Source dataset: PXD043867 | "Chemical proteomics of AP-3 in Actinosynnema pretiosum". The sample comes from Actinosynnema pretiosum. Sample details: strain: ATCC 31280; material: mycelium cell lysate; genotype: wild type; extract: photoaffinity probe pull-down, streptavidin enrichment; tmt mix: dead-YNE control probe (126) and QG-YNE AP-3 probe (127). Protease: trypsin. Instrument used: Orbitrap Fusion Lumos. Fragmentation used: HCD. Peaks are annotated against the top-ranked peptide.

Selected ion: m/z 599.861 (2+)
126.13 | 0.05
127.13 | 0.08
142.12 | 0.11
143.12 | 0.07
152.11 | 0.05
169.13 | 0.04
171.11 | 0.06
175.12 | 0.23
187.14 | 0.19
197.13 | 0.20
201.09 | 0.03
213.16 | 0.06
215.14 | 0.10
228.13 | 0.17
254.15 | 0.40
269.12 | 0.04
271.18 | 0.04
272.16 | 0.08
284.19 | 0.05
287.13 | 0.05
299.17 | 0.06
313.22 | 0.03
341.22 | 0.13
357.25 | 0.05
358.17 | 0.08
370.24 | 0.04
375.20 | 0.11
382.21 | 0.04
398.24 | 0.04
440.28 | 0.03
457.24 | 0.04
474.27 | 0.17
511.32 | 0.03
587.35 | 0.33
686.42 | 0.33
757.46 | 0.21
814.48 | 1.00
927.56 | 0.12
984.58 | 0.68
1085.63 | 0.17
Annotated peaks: int GL-28 (143.12); int GL (171.11); y_1 (175.12); a_2 (187.14); b_2-18 (197.13); int AE (201.09); int VL (213.16); b_2 (215.14); int GLG (228.13); b_3-18 (254.15); b_3 (272.16); int AVL (284.19); y_2-17 (287.13); int GLGA (299.17); int LGAV (341.22); y_3-17 (358.17); y_3 (375.20); y_4-17 (457.24); y_4 (474.27); y_5 (587.35); y_6 (686.42); y_7 (757.46); y_8 (814.48); y_9 (927.56); y_10 (984.58); y_11 (1085.63)
Putative peptide: LTGLGAVLVAER 99%
PTMs: none
Calculated mass: 1197.7081 Da
Matched intensity: 88%
Cleavages seen: 10 of 11
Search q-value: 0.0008
From protein: VOC family protein (KCV87_26695, A0AA45L530)
Residues: 82-93
Organism: Actinosynnema pretiosum
Neutral mass: 1197.707 Da